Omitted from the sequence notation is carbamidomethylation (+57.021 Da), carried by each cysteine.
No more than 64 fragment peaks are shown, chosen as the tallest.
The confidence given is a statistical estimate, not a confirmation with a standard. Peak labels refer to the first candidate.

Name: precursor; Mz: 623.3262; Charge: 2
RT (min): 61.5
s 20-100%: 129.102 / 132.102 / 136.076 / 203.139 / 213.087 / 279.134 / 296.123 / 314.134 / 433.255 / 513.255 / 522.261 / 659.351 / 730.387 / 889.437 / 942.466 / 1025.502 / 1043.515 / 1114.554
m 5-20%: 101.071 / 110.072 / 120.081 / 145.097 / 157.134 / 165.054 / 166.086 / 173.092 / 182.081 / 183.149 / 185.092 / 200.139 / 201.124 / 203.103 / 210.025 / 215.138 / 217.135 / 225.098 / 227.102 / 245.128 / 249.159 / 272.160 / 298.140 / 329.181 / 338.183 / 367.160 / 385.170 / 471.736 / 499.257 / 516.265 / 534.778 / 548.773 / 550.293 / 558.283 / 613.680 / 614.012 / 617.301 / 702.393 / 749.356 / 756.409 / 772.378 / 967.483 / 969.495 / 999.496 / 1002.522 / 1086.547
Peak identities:
132.102,y1
203.139,y2
516.265,y5
969.495,y9
433.255,b3
659.351,b5
730.387,b6
942.466,b8
471.736,b8++
1043.515,b9
522.261,b9++
1114.554,b10
1025.502,b9-H2O
513.255,b9-H2O++
548.773,b10-H2O++
249.159,a2
702.393,a6
145.097,int(TA-CO)
173.092,int(TA)
185.092,int(PD-CO)
213.087,int(PD)
227.102,int(PE)
296.123,int(PDT-H2O)
298.140,int(PEA)
314.134,int(PDT)
385.170,int(APDT)
136.076,imm(Y)
Putative IDs:
  LYRPEAPDTAL, probability 99%
PTMs: none
Monoisotopic mass: 1244.6401 Da
Bonds covered: 7 of 10
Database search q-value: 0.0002
Organism: Homo sapiens
Neutral mass: 1244.638 Da
Residues the ladder does not order: L1-Y2, P4-E5, P7-D8

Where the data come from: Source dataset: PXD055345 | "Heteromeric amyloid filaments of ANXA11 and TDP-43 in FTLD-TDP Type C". The sample originates from Homo sapiens. Sample conditions: material: prefrontal cortex, sarkosyl-insoluble filament extract; clinical group: FTLD-TDP type C; extract: sarkosyl-insoluble, chymotrypsin digest; fraction: 2. The protein sample was treated with chymotrypsin for digestion. Instrument: Q Exactive Plus; fragmentation: HCD.